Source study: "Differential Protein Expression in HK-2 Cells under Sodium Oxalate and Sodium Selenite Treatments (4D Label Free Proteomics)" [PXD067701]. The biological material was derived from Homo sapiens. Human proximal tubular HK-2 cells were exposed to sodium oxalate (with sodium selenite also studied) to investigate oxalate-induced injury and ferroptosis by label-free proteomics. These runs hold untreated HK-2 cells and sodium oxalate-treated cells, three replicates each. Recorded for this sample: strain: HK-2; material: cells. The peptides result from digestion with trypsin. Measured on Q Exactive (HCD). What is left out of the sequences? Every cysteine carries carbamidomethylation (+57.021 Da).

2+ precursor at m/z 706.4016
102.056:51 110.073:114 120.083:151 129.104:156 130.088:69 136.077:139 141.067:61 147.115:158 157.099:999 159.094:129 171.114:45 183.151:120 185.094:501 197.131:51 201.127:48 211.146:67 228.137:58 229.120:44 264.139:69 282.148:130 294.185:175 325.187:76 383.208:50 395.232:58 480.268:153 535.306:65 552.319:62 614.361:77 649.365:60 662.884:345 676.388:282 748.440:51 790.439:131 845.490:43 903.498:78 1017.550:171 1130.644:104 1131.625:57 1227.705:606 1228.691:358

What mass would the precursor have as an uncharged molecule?
1410.789 Da. Working: subtract the proton mass 1.00728 from the m/z, then multiply by 2.

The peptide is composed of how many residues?
Its length is 12 residues.

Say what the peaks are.
a2 157.099, y10 1227.705, b2 185.094, y11++ 662.884, y5 676.388, y2 294.185, y8 1017.550, y1 147.115, y1-H2O 129.104, y3 480.268, immonium F 120.083, y6 790.439, b3 282.148, immonium W 159.094, int PL-CO 183.151, y9 1130.644, y10++ 614.361, b3-H2O 264.139, y1-NH3 130.088, int PL 211.146, int PLNLN 552.319, int LN 228.137, b4 395.232, int PV 197.131

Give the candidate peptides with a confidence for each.
SPPLNLNPVWFK
Match probability: 0.99

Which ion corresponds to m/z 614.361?
The m/z 614.361 peak is y10++, meaning the last 10 residues (PLNLNPVWFK), charge 2+.